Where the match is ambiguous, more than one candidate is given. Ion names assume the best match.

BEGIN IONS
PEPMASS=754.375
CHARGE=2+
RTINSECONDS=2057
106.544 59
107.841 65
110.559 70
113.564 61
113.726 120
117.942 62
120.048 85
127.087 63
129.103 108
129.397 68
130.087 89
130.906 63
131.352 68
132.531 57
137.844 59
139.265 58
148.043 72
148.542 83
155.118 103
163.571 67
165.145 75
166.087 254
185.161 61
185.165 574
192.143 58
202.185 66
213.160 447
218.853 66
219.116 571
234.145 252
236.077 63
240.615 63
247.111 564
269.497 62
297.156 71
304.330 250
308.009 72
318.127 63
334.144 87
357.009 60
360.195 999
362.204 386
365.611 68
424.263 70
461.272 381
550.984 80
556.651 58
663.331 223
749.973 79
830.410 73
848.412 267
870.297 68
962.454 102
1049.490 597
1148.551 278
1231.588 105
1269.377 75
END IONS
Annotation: 360.195 -> b3 | 1049.490 -> y11 | 185.165 -> a2 | 219.116 -> int(VM(ox)-CO) | 247.111 -> int(VM(ox)) | 213.160 -> b2 | 362.204 -> y4 | 461.272 -> y5 | 1148.551 -> y12 | 848.412 -> y9 | 234.145 -> y2 | 663.331 -> y7 | 129.103 -> y1-H2O | 1231.588 -> y13-CH4SO | 962.454 -> y10 | 130.087 -> y1-NH3 | 334.144 -> int(M(ox)VS)
Top hit: IVM(ox)VSNGQSDVGASK
Chance of being right: 99%
Modified residues: oxidation on M3
Formula: C61H106N18O24S
Calculated monoisotopic mass: 1506.7348 Da
Intensity explained: 66%
Bonds covered: 9 of 14
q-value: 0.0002

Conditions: Protease used: trypsin. Mass spectrometer used: Q Exactive.